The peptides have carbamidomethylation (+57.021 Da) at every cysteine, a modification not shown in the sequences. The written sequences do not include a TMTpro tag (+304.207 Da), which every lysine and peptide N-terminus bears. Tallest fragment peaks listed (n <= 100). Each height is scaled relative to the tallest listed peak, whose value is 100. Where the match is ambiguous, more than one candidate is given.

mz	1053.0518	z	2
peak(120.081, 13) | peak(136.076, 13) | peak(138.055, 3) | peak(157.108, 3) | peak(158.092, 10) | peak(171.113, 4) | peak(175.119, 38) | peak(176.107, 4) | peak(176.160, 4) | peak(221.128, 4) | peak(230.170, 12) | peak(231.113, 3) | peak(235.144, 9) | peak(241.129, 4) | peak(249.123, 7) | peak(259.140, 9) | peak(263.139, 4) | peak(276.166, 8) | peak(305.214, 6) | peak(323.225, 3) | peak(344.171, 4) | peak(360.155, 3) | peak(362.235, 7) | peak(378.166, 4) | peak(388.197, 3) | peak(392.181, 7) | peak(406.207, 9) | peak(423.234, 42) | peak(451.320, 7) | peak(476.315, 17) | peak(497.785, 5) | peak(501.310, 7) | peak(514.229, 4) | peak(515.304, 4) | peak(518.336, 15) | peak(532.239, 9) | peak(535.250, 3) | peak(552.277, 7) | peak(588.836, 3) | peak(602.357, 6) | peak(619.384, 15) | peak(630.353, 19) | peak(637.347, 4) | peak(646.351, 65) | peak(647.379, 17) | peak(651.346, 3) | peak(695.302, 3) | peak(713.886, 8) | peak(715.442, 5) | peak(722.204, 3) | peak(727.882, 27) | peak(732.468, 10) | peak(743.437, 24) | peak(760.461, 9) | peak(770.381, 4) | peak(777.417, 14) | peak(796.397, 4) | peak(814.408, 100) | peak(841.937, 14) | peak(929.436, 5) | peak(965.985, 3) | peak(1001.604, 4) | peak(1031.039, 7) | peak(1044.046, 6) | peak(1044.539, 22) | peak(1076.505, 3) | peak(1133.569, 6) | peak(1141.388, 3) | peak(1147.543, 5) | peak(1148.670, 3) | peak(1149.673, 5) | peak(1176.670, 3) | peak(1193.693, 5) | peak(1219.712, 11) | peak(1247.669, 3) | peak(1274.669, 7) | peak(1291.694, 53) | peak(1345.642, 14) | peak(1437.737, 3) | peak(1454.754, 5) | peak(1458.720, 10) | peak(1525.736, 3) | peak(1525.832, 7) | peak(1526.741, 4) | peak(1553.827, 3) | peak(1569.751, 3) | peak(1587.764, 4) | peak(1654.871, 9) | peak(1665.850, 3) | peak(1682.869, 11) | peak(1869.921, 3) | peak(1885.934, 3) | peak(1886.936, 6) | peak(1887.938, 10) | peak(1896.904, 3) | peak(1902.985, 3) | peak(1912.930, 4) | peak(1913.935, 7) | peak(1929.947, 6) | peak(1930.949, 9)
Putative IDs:
* GRELPTAFDYVEFTR | 0.99
Modified residues: only the fixed ones
Precursor error: -1.1 ppm
Bonds covered: 13 of 14
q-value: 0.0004
Neutral mass: 2104.089 Da
Stretches of unproven order: P5-T6
Fragment matches: 175.119 = y_1, 276.166 = y_2, 423.234 = y_3, 552.277 = y_4, 651.346 = y_5, 814.408 = y_6, 929.436 = y_7, 1076.505 = y_8, 1147.543 = y_9, 1345.642 = y_11, 1458.720 = y_12, 1587.764 = y_13, 362.235 = b_1, 518.336 = b_2, 647.379 = b_3, 760.461 = b_4, 515.304 = b_7^2+, 1176.670 = b_8, 588.836 = b_8^2+, 1291.694 = b_9, 646.351 = b_9^2+, 1454.754 = b_10, 727.882 = b_10^2+, 1553.827 = b_11, 777.417 = b_11^2+, 1682.869 = b_12, 841.937 = b_12^2+, 157.108 = y_1-H2O, 158.092 = y_1-NH3, 259.140 = y_2-NH3, 406.207 = y_3-NH3, 535.250 = y_4-NH3, 796.397 = y_6-H2O, 1569.751 = y_13-H2O, 501.310 = b_2-NH3, 630.353 = b_3-NH3, 743.437 = b_4-NH3, 1274.669 = b_9-NH3, 637.347 = b_9-H2O^2+, 1437.737 = b_10-NH3, 1665.850 = b_12-NH3, 619.384 = a_3, 732.468 = a_4, 1148.670 = a_8, 1525.832 = a_11, 1654.871 = a_12, 1044.046 = parent-H2O^2+, 1044.539 = parent-NH3^2+, 221.128 = internal FT-CO, 231.113 = internal FT-H2O, 235.144 = internal YV-CO, 249.123 = internal FT, 263.139 = internal YV, 378.166 = internal DYV, 392.181 = internal YVE, 532.239 = internal PTAFD, 695.302 = internal PTAFDY, 120.081 = imm. F, 136.076 = imm. Y, 305.214 = tag ion

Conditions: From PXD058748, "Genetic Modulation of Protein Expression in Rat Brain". Source species: Rattus norvegicus. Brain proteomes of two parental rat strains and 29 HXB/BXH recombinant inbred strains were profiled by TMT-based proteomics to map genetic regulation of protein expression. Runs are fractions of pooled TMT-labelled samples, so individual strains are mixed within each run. Experimental condition: material: whole brain. Proteolysis was carried out with trypsin. MS instrument: Orbitrap Fusion | fragmentation: HCD.